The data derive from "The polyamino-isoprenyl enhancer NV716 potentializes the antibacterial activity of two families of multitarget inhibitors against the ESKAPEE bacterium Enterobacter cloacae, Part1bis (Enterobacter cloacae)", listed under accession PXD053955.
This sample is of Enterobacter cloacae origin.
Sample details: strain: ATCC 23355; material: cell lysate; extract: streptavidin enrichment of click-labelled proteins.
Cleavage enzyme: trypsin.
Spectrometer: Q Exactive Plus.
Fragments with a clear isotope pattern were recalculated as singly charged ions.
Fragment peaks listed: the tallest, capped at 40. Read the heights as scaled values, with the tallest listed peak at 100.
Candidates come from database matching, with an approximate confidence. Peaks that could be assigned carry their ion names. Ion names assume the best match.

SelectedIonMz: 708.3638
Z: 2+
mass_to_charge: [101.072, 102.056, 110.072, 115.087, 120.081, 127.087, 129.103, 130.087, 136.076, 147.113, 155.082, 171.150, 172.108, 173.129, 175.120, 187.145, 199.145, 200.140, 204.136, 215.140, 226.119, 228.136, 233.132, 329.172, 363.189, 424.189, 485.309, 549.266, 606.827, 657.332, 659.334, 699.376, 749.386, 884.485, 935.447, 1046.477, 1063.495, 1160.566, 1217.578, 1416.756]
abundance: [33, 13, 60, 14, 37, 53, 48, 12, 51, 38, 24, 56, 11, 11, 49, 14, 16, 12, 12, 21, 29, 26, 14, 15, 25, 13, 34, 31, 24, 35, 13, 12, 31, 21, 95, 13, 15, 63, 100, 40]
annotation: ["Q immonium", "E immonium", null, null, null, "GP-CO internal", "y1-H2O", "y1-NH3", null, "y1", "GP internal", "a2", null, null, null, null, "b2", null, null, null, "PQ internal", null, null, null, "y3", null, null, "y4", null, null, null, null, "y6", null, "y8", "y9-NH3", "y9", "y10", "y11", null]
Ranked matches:
#1 VVGPQGESIWTDK (firm)
Chemical formula: C63H98N16O21
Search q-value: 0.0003
Observed mass: 1414.713 Da
Order not shown by the fragments: G6-E7, S8-I9, T11-D12